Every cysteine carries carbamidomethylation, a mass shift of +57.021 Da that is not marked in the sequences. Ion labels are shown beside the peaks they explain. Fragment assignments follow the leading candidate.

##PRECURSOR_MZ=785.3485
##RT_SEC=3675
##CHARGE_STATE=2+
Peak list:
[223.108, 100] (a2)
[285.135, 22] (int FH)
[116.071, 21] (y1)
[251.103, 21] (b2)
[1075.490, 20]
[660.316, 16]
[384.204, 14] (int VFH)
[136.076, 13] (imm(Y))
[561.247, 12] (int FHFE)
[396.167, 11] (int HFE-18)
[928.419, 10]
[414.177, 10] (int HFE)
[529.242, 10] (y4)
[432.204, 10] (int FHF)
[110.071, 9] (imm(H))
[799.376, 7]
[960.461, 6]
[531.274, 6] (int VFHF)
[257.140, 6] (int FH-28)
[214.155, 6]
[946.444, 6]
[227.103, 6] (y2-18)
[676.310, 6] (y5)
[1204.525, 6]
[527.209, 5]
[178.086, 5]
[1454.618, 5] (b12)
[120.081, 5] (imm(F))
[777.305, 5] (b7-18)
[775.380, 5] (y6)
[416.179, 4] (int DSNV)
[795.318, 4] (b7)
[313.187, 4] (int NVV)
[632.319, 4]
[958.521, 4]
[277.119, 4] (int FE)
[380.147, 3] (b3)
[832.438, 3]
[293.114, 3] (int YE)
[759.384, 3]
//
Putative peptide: SYEDSNVVFHFEP, 0.99
Modified residues: none
Elemental formula: C72H96N16O24
Backbone bonds with an ion: 6 of 12
Measured neutral mass: 1568.682 Da
Residues whose order the peaks leave open: S1-Y2, D4-V7, H10-E12

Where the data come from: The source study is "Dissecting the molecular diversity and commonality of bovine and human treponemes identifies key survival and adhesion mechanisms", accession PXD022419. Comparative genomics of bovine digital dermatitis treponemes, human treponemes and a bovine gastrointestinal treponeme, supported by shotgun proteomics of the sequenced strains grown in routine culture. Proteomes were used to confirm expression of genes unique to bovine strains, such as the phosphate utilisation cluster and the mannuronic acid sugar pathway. Sample conditions: organism: Treponema phagedenis; material: cell pellet. Cleavage enzyme: trypsin. The instrument was Q Exactive.